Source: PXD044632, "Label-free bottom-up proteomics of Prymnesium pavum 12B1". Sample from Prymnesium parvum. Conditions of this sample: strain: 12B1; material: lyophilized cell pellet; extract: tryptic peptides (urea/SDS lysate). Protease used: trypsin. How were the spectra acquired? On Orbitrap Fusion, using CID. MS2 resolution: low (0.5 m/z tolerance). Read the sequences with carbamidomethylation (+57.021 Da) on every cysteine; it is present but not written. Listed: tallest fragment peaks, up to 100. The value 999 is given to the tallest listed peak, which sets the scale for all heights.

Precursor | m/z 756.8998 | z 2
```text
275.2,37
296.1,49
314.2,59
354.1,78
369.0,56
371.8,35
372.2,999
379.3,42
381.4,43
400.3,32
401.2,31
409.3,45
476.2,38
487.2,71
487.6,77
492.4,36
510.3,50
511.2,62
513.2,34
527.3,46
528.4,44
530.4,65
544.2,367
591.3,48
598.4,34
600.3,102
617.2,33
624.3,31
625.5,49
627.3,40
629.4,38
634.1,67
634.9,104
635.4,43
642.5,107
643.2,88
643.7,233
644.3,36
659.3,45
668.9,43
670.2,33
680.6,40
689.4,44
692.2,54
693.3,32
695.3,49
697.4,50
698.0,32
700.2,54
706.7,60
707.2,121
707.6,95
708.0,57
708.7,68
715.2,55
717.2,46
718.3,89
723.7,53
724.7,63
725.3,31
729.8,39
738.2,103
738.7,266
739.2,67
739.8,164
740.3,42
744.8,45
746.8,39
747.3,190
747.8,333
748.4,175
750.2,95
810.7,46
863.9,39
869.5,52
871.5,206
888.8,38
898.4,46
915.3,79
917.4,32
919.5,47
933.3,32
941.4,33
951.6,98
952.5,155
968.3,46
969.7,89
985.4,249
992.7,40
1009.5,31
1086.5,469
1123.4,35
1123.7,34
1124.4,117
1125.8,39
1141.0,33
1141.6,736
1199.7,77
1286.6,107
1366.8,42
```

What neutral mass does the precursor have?
Applying (m/z − 1.00728) × 2 yields 1511.785 Da.

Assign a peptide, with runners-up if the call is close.
LLSLTNNNVGDPGAK, probability 0.99

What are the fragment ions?
275.2 [y3], 296.1 [b3-H2O], 314.2 [b3], 372.2 [y4], 409.3 [b4-H2O], 487.2 [y5], 510.3 [b5-H2O], 527.3 [y6-NH3], 544.2 [y6], 600.3 [y12^2], 624.3 [b6-H2O], 634.9 [y13-H2O^2], 642.5 [b6], 643.7 [y13^2], 738.2 [b7-H2O], 747.8 [precursor-H2O^2], 871.5 [y9], 951.6 [b9-H2O], 952.5 [b9-NH3], 969.7 [b9], 985.4 [y10], 1009.5 [b10-NH3], 1086.5 [y11], 1123.7 [b11-H2O], 1124.4 [b11-NH3], 1141.6 [b11], 1199.7 [y12], 1286.6 [y13], 1366.8 [b14]

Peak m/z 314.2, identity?
m/z 314.2, ion b3, the first 3 residues (LLS), charge 1+.

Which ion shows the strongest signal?
Peak m/z 372.2 -> y4: the last 4 residues (PGAK), charge 1+.